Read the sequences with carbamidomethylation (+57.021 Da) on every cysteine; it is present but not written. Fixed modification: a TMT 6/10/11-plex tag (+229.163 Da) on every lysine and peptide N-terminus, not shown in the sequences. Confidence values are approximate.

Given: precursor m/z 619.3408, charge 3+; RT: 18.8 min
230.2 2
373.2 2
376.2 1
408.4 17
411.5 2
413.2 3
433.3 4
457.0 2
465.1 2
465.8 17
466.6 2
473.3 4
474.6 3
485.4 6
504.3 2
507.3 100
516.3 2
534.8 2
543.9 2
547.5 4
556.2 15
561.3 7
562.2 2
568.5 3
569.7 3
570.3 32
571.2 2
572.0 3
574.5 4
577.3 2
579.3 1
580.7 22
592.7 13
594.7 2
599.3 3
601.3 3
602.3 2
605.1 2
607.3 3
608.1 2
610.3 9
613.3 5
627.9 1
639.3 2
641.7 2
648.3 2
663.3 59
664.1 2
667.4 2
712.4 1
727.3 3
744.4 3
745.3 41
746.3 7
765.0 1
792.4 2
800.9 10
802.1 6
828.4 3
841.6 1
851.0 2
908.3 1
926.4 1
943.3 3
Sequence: KLDDT(ph)PSGAGK (prob. 0.99)
Modified residues: phosphorylation on T5; Monoisotopic mass: 1855.0061 Da; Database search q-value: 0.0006; Protein's organism: Homo sapiens
Peak identities: 373.2 -> y6 2+, 408.4 -> b3 2+, 433.3 -> y2, 465.8 -> b4 2+, 507.3 -> b5-H3PO4 2+, 556.2 -> b5 2+ or b6-H3PO4 2+, 561.3 -> y4, 562.2 -> y4 M+1, 599.3 -> b7-H3PO4 2+, 663.3 -> b9-H3PO4 2+, 745.3 -> y6, 746.3 -> y6 M+1, 828.4 -> y7-H3PO4

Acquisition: The sample originates from Homo sapiens. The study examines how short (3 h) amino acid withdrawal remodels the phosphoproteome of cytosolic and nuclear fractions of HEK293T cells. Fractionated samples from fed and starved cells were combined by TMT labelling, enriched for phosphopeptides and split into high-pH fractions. Conditions of this sample: strain: HEK293T; material: cells; extract: phosphopeptide enrichment (Fe-NTA); fraction: 6. The peptides come from proteins digested with trypsin. Recorded with CID fragmentation (instrument: Orbitrap Fusion Lumos). MS2 resolution: low (0.5 m/z tolerance).